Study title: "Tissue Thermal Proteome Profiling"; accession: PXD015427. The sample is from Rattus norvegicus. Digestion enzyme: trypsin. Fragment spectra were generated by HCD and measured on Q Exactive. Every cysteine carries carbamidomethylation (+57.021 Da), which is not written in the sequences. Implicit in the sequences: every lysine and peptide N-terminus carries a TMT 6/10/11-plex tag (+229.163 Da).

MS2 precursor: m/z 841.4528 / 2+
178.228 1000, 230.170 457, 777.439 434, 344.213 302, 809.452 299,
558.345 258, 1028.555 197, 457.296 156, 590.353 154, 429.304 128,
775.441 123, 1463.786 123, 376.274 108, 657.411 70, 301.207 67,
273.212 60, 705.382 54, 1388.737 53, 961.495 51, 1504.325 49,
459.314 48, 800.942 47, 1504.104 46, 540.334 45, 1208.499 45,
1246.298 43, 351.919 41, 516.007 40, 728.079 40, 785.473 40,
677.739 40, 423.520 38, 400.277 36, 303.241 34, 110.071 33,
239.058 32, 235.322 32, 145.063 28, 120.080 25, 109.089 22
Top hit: NLTVQQDM(ox)MK [50%]; or NLTVQQDMM(ox)K [45%]
Source protein: Hydroxyacylglutathione hydrolase, mitochondrial (Hagh, O35952)
Residues: 42-51
Precursor neutral mass: 1680.891 Da
Ions assigned (first sequence): 230.170 (cleaved tag), 344.213 (b1), 376.274 (y1), 429.304 (a2), 457.296 (b2), 540.334 (b3-18), 558.345 (b3), 590.353 (y3-64), 657.411 (b4), 705.382 (y4-64), 785.473 (b5), 809.452 (precursor-64^2+), 961.495 (y6-64), 1028.555 (b7)